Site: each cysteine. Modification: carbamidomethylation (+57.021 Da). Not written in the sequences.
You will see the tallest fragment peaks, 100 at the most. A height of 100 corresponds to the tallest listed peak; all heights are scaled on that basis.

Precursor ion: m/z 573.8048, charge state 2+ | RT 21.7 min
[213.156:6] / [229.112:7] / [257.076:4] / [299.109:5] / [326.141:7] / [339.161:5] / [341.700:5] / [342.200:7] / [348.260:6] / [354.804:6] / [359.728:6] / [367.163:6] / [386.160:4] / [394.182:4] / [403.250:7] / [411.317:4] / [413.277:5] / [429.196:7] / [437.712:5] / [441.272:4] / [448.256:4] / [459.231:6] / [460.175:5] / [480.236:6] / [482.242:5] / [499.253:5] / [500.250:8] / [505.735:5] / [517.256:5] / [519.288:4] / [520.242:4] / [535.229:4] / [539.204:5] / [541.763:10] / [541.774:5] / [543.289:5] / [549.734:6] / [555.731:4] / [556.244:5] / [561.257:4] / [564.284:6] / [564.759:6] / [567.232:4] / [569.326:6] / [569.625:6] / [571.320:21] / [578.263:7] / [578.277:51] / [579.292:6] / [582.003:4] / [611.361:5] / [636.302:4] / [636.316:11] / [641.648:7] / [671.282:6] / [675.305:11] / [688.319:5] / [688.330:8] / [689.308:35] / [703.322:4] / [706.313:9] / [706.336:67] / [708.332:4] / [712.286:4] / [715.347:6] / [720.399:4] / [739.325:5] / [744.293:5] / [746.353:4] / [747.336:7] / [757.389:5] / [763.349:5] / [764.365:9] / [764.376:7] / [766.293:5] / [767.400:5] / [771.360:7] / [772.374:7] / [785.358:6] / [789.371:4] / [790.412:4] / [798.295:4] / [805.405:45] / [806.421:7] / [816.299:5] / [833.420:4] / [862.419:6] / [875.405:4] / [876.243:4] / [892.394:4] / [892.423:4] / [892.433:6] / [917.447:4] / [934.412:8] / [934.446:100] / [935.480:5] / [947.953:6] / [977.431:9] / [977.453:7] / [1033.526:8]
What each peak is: 213.16 = b2, 342.20 = b3, 413.28 = a4, 441.27 = b4, 517.26 = y10++, 561.26 = y6-NH3, 569.33 = b5, 578.28 = y6, 688.33 = y7-H2O, 689.31 = y7-NH3, 706.34 = y7, 805.41 = y8, 934.45 = y9, 1033.53 = y10
Candidates, best first:
1. LVEVQGTSEGK: 99%
Modifications: none
Calculated monoisotopic mass: 1145.5928 Da
Precursor error: +1.9 ppm
Bond coverage: 5 of 10
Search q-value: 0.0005
Precursor neutral mass: 1145.595 Da
Residues the ladder does not order: G6-K11

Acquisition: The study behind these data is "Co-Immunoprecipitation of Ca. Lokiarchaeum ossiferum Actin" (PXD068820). Sampled organism(s): Candidatus Lokiarchaeum ossiferum. Proteolysis: trypsin. These spectra were measured on timsTOF HT.